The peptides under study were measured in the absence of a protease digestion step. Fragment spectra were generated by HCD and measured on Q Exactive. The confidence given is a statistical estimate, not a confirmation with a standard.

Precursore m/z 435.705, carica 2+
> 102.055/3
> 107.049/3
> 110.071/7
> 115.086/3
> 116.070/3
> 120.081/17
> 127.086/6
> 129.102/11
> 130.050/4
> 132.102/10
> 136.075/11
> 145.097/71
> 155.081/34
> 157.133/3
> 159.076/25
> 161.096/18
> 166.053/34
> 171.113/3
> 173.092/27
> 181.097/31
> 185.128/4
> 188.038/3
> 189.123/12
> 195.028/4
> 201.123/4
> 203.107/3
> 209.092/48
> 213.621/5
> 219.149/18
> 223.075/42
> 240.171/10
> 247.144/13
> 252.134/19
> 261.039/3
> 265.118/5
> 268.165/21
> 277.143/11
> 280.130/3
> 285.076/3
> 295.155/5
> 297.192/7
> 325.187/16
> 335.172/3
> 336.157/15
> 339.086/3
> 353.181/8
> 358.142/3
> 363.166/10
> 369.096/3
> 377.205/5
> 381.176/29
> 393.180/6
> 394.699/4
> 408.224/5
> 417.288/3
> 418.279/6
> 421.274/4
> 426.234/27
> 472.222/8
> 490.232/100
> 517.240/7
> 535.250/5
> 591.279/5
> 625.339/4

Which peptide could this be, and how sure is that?
(pyro)-QPATPGLGM(ox), probability 0.99

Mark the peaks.
490.23 y5 | 145.10 internal AT-CO | 209.09 b2 | 223.08 y2 | 155.08 internal PG | 166.05 y1 | 181.10 a2 | 381.18 b4 | 173.09 internal AT | 426.23 y5-CH4SO | 159.08 y2-CH4SO | 268.17 internal PGL | 252.13 a3 | 325.19 internal PGLG | 336.16 y3 | 363.17 b4-H2O | 353.18 a4 | 517.24 b6-H2O | 127.09 internal PG-CO | 393.18 y4 | 591.28 y6 | 535.25 b6 | 102.06 y1-CH4SO | 171.11 internal GL | 280.13 b3

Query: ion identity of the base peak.
At m/z 490.232 the ion is y5, which denotes the last 5 residues (PGLGM), charge 1+.

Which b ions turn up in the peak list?
b2, b3, b4 and b6.

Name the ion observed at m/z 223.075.
The ion at m/z 223.075 is y2, corresponding to the last 2 residues (GM), charge 1+.

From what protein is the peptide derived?
Transmembrane emp24 domain-containing protein 9 (TMED9, Q9BVK6), residues 77 to 85.